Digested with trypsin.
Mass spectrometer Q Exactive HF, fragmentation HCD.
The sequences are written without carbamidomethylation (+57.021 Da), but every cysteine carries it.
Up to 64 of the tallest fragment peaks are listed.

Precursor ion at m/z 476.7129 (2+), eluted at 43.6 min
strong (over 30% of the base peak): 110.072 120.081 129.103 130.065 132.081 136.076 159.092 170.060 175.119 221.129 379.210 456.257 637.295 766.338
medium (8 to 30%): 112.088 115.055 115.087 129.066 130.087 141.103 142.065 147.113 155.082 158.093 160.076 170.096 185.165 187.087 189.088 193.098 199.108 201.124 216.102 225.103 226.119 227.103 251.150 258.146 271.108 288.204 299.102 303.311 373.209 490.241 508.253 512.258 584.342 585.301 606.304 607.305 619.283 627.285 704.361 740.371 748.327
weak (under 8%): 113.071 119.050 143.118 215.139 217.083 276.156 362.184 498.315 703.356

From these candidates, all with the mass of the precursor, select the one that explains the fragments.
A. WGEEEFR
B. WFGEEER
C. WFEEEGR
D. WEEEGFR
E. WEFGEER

Answer D: WEEEGFR. The b and y ions that match come to 2 for A, 2 for B, 2 for C, 5 for D and 3 for E.

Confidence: 0.99
Peak identities: R-NH3 immonium 112.088, F immonium 120.081, y1-NH3 158.093, W immonium 159.092, y1 175.119, y3-NH3 362.184, y3 379.210, y4-H2O 490.241, y4 508.253, y5-H2O 619.283, y5 637.295, y6-H2O 748.327, y6 766.338